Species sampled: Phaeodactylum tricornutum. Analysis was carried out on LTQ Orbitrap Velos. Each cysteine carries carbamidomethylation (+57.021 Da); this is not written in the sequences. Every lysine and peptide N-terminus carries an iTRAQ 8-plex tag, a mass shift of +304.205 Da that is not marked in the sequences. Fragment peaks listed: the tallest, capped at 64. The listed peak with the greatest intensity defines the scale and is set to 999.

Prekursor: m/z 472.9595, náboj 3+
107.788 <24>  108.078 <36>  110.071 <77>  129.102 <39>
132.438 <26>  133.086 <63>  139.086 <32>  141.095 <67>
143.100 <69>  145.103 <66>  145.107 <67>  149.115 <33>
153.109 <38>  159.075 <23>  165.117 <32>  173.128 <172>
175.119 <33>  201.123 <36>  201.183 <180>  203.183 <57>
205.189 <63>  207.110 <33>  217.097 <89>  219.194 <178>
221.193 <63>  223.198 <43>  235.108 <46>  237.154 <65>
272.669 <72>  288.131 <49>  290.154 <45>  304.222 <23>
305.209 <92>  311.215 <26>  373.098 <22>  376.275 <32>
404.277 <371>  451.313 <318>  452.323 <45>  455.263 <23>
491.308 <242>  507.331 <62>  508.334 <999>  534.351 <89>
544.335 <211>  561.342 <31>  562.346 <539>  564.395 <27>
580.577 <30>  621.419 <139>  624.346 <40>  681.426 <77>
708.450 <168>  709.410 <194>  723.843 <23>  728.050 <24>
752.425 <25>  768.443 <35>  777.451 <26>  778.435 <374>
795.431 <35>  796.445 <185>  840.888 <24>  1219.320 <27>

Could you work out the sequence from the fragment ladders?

At charge 3+, a precursor m/z of 472.9595 gives a neutral mass of 1415.857 Da.

y ions: C-terminus first, starting mass water plus a proton (19.018):
y1 451.313: +432.295 = K(+304.21)
y2 508.334: +57.021 = G
y3 621.419: +113.085 = L/I
y4 708.450: +87.031 = S
What remains between the final y ion and the whole peptide (MH+)? 708.41 = unidentified residues

b series (read from the N-terminus; start 1.007, a proton):
b1 404.277: +403.270 = V with the terminal +304.21
b2 491.308: +87.031 = S
b3 562.346: +71.038 = A
b4 709.410: +147.064 = F
b5 796.445: +87.035 = S
Going from the last b ion to the whole peptide (MH+ minus water): 602.41 = unidentified residues

Spectrum assigned to VSAFSLGK (calc. 1415.860 Da). Caveat: nothing in these steps tells L from I.

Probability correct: 99%
Peak assignments:
internal SA 159.08
internal SL-CO 173.13
internal SL 201.12
internal FS-CO 207.11
internal FS-H2O 217.10
internal FS 235.11
cleaved tag 305.21
y3 2+ 311.22
b1 404.28
y1 451.31
y1 isotope 452.32
y6-NH3 2+ 455.26
b2 491.31
y2 508.33
a3 534.35
b3-H2O 544.34
b3 562.35
y3 621.42
a4 681.43
y4 708.45
b4 709.41
a5 768.44
b5-H2O 778.44
b5 796.45